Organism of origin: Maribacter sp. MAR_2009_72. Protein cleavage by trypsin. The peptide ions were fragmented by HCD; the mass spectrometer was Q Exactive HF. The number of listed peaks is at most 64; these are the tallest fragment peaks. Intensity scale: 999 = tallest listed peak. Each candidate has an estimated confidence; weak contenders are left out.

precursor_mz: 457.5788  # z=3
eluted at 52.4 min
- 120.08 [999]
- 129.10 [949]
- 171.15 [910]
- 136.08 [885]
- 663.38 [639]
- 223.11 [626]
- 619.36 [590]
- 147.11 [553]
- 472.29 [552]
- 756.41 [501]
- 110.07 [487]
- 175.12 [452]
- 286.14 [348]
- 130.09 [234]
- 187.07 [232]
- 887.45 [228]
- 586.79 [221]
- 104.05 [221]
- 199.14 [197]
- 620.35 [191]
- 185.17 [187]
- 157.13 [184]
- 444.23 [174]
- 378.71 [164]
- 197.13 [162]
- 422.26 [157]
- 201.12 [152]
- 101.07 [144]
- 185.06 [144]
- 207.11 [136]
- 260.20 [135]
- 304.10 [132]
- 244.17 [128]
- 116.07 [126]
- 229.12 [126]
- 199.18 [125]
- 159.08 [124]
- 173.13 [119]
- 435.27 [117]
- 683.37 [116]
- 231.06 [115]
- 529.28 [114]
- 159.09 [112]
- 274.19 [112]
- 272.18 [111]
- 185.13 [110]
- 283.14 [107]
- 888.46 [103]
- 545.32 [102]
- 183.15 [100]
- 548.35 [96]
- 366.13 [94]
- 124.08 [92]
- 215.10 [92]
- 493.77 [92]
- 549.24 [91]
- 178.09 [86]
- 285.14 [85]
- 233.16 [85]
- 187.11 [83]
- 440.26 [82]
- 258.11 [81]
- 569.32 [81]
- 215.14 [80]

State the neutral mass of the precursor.
The value is 1369.715 Da, the product of (m/z − 1.00728) and 3.

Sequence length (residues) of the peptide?
Length: 12 residues.

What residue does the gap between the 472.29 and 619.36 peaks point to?
Spacing 147.07 -> phenylalanine (F), residue mass 147.07.

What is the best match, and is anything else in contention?
1. VVDAVMHFPSLR	0.99

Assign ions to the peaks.
m/z 104.05: imm. M
m/z 110.07: imm. H
m/z 120.08: imm. F
m/z 171.15: a2
m/z 175.12: y1
m/z 199.14: b2
m/z 286.14: VDA internal
m/z 378.71: y6(2+)
m/z 444.23: y7(2+)
m/z 472.29: y4
m/z 493.77: y8(2+)
m/z 529.28: y9(2+)
m/z 586.79: y10(2+)
m/z 619.36: y5
m/z 756.41: y6
m/z 887.45: y7

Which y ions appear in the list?
y1, y4, y5, y6, y7, y8, y9 and y10.

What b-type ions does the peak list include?
b2.

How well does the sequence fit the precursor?
Since the calculated m/z is 457.5798, the error works out to -2.2 ppm.

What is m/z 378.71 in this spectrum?
Peak m/z 378.71 -> y6(2+): the last 6 residues (HFPSLR), charge 2+.